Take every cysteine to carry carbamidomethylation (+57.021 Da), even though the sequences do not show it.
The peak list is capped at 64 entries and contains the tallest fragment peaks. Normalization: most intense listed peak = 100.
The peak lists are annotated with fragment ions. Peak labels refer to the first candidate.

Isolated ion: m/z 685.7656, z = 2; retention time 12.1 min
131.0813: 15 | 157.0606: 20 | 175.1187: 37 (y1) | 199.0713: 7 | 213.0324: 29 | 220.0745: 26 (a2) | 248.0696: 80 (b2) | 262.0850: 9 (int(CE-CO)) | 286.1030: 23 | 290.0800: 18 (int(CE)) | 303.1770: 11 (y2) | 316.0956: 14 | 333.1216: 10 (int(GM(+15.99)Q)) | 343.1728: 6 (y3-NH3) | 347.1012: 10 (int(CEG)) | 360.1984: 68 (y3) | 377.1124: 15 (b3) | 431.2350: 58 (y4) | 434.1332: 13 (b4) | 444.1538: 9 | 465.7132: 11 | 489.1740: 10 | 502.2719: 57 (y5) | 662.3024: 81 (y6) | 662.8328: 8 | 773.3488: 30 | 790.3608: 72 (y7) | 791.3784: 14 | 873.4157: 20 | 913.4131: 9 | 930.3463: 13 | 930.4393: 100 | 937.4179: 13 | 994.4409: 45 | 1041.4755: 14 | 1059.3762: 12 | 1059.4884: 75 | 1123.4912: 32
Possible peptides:
1. SCEGM(+15.99)QCAAGQR, probability 99%
Mods: oxidation on M5; Elemental formula: C49H83N19O21S3; Monoisotopic mass: 1369.5173 Da; Error: -0.5 ppm; Share of listed intensity explained: 52%; Bond coverage: 10 of 11; Observed mass: 1369.517 Da

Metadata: The sample was taken from Homo sapiens. Conditions of this sample: clinical group: histologically normal; time: fetal; material: gut; extract: basic reversed-phase peptide fractionation; method: basic reversed-phase fractionation, LTQ Orbitrap Elite; fraction: 08. For these spectra the fragmentation method was HCD.